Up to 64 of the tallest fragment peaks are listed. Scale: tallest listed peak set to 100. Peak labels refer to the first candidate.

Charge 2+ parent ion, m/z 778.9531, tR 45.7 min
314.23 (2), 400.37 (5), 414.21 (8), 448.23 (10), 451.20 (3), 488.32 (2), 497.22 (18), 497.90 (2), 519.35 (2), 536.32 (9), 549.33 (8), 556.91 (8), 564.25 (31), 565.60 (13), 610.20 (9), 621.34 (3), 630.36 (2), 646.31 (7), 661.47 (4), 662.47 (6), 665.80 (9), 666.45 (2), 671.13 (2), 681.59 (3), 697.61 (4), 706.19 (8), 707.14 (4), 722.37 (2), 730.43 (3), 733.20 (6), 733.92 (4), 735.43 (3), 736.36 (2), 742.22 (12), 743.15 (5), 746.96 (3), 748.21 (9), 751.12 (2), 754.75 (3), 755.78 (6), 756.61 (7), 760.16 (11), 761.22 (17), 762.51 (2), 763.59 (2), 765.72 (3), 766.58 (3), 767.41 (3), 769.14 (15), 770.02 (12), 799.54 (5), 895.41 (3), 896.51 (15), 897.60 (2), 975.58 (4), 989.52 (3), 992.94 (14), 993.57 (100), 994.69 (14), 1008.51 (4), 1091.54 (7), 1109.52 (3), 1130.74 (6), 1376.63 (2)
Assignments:
m/z 448.23: y4
m/z 549.33: y5 +T
m/z 662.47: y6 +L
m/z 799.54: y7 +H
m/z 400.37: y7^2
m/z 896.51: y8 +P
m/z 993.57: y9 +P
m/z 497.22: y9^2
m/z 1130.74: y10 +H
m/z 630.36: y11^2 +E
m/z 665.80: y12^2 +A
m/z 722.37: y13^2 +L
m/z 564.25: b5
m/z 661.47: b6 +P
m/z 895.41: b8 +PH
m/z 1008.51: b9 +L
m/z 1109.52: b10 +T
m/z 1376.63: b13 +PGI
m/z 975.58: y9-18
m/z 1091.54: b10-18
m/z 536.32: a5
m/z 730.43: a7
m/z 897.60: y8 iso1
m/z 994.69: y9 iso1
Candidate: LLAEHPPHLTPGIR[Label:13C(6)]
Probability correct: 99%
Formula: C65[13C]6H115N21O18 | Monoisotopic mass: 1555.8930 Da | Cleavages seen: 11 of 13 | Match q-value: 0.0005 | Protein: Phosphoserine phosphatase (Psph, Q99LS3) | Position in protein: 79-92 | Protein's organism: Mus musculus | Stretches of unproven order: P11-I13

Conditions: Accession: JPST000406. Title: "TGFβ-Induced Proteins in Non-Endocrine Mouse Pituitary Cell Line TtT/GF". Material from Mus musculus was analysed. Experimental condition: strain: TtT/GF; material: cultured cells; silac mix: vehicle (light) and SB431542 TGFβ receptor I inhibitor (heavy); fraction: fraction 16. Cleavage enzyme: trypsin. Instrument for these spectra: LTQ Orbitrap. Fragments were measured at unit resolution, so match them within 0.5 m/z.